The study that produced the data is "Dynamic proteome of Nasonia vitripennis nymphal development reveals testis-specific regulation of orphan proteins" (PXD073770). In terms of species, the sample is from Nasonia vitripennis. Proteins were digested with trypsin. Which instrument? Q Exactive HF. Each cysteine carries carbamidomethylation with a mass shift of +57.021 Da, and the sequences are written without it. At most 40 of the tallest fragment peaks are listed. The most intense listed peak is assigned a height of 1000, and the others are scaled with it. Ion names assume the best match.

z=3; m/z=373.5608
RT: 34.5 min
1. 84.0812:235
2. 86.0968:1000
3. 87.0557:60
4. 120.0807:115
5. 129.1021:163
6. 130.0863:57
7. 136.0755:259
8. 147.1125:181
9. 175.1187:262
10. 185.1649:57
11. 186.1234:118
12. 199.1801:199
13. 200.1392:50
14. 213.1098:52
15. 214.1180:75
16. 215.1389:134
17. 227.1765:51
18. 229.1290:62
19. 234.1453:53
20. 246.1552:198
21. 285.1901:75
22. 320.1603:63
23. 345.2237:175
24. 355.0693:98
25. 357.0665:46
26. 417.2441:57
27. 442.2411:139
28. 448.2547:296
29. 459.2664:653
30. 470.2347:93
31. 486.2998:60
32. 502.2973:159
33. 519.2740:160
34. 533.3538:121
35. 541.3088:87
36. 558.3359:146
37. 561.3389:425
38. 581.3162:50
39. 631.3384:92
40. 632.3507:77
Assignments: 175.1187 [y1]; 246.1552 [y2]; 345.2237 [y3]; 459.2664 [y4]; 558.3359 [y5]; 186.1234 [b2]; 285.1901 [b3]; 448.2547 [b4]; 561.3389 [b5]; 229.1290 [y2-NH3]; 442.2411 [y4-NH3]; 541.3088 [y5-NH3]; 214.1180 [int(VN)]; 320.1603 [int(GVY)]; 84.0812 [immonium K-NH3]; 86.0968 [immonium L/I]; 87.0557 [immonium N]; 136.0755 [immonium Y]
Sequence: KGVYIVNVAR [99%]
Modifications: none
Molecular formula: C51H87N15O13
Precursor error: -0.2 ppm
Matched intensity: 67%
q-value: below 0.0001
Source protein: D-3-phosphoglycerate dehydrogenase (100116297, A0A7M7G255)
Taxon: Nasonia vitripennis
Stretches of unproven order: K1-G2